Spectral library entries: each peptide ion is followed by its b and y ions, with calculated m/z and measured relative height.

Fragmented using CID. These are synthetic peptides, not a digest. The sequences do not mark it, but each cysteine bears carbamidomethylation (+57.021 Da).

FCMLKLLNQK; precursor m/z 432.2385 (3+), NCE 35
308.106;15 b2
372.242;4 y6^2
439.147;1 b3
494.305;100 y8^2
552.231;5 b4
574.320;37 y9^2
574.801;19 b9^2
743.477;4 y6
856.561;1 y7

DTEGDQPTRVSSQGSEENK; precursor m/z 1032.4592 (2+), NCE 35
390.198;3 y3
403.146;1 b4
518.173;3 b5
519.241;4 y4
606.273;3 y5
646.231;4 b6
663.294;15 y6
709.847;2 y13^2
773.876;93 y14^2
791.353;3 y7
831.390;4 y15^2
837.864;3 b16^2
844.332;2 b8
859.901;25 y16^2
878.385;14 y8
902.385;2 b17^2
924.422;10 y17^2
959.406;8 b18^2
965.417;29 y9
974.946;100 y18^2
1000.433;17 b9
1064.485;8 y10
1099.501;16 b10
1186.533;25 b11
1220.587;4 y11
1273.566;13 b12
1321.634;1 y12
1401.624;31 b13
1418.687;30 y13
1458.646;5 b14
1545.678;10 b15
1546.746;4 y14
1674.720;13 b16
1803.763;17 b17
1917.806;2 b18

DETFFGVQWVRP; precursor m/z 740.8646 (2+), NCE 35
272.172;16 y2
346.124;2 b3
371.240;3 y3
493.193;2 b4
494.772;1 y8^2
557.319;14 y4
568.306;1 y9^2
618.830;3 y10^2
640.261;7 b5
683.351;100 y11^2
685.378;16 y5
697.283;2 b6
784.446;2 y6
796.351;10 b7
841.468;14 y7
924.410;8 b8
988.536;13 y8
1110.489;5 b9
1135.605;2 y9
1209.557;28 b10
1365.695;7 y11

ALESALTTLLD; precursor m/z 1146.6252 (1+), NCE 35
472.240;2 b5
585.324;8 b6
675.392;3 y6
686.372;10 b7
787.420;26 b8
900.504;82 b9
962.504;3 y9
1013.588;100 b10
1075.588;18 y10

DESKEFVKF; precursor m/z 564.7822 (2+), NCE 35
166.086;5 y1
245.077;18 b2
294.181;31 y2
295.127;4 b5^2
332.109;4 b3
393.250;6 y3
399.231;4 y6^2
442.747;86 y7^2
460.204;4 b4
482.243;10 b8^2
507.269;32 y8^2
540.318;14 y4
589.246;10 b5
669.361;21 y5
736.315;14 b6
797.456;10 y6
835.383;100 b7
884.488;28 y7
963.478;16 b8

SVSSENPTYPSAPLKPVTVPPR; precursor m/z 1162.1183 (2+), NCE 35
369.224;6 y3
468.293;2 y4
569.341;3 y5
587.869;2 y11^2
668.409;1 y6
679.911;3 y13^2
701.310;1 b7
761.443;3 y14^2
765.462;23 y7
779.891;2 b15^2
802.358;1 b8
860.493;13 y16^2
877.952;3 b17^2
893.557;6 y8
917.515;9 y17^2
928.475;2 b18^2
965.421;8 b9
982.036;2 y18^2
1006.641;1 y9
1025.552;3 y19^2
1026.536;1 b20^2
1069.068;5 y20^2
1103.693;26 y10
1118.602;7 y21^2
1174.731;3 y11
1220.543;5 b12
1261.763;3 y12
1358.815;100 y13
1521.879;6 y14
1622.927;2 y15
1719.979;8 y16
1955.012;5 b19

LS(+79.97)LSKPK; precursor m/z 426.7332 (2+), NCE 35
147.113;6 y1
244.166;100 y2
281.090;34 b2
286.692;9 y5^2
370.191;75 y6^2
372.261;28 y3
394.174;12 b3
459.293;50 y4
481.206;10 b4
572.377;60 y5
609.301;52 b5
706.354;6 b6
739.375;15 y6

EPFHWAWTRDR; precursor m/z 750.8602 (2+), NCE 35
564.278;6 y8^2
637.812;6 y9^2
686.339;100 y10^2
697.309;2 b5
733.374;21 y5
1326.601;17 b10

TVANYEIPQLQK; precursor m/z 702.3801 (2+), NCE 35
272.160;2 b3
275.171;2 y2
386.203;3 b4
388.255;3 y3
509.782;2 y8^2
516.314;2 y4
549.267;8 b5
566.803;2 y9^2
602.322;17 y10^2
613.367;100 y5
678.309;5 b6
726.451;21 y6
791.393;16 b7
855.493;34 y7
1016.505;2 b9
1018.557;13 y8
1129.589;3 b10
1132.600;8 y9
1203.637;14 y10
1257.647;4 b11

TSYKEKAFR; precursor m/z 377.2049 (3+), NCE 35
161.597;8 y2^2
175.119;2 y1
189.087;8 b2
197.116;2 y3^2
261.163;3 y4^2
322.187;6 y2
352.150;2 b3
389.732;8 y6^2
393.224;13 y3
471.264;100 y7^2
514.780;53 y8^2
521.319;2 y4
650.362;4 y5

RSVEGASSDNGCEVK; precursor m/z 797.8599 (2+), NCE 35
246.181;6 y2
343.209;6 b3
375.224;4 y3
472.251;33 b4
529.273;10 b5
530.736;4 b11^2
562.238;2 y11^2
592.276;10 y5
600.310;29 b6
610.752;6 b12^2
626.759;2 y12^2
675.273;6 b13^2
687.342;10 b7
706.319;100 y6
719.809;21 y14^2
724.807;15 b14^2
774.374;10 b8
821.346;10 y7
889.401;92 b9
908.378;10 y8
995.410;19 y9
1003.444;19 b10
1060.465;6 b11
1123.468;21 y11
1220.496;10 b12
1252.511;4 y12
1349.539;50 b13
1448.607;21 b14

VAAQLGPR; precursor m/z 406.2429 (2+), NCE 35
171.113;28 b2
175.119;23 y1
242.150;13 b3
272.172;100 y2
285.672;28 y5^2
321.190;34 y6^2
329.193;95 y3
356.709;9 y7^2
370.208;25 b4
442.277;44 y4
483.293;44 b5
540.314;14 b6
570.336;46 y5
637.367;4 b7
641.373;58 y6
712.410;9 y7

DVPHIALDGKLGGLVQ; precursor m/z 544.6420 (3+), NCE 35
246.145;2 y2
586.356;1 y6
608.838;1 b12^2
637.349;1 b13^2
693.891;9 b14^2
709.412;5 y14^2
743.425;100 b15^2
746.420;2 b7
861.446;1 b8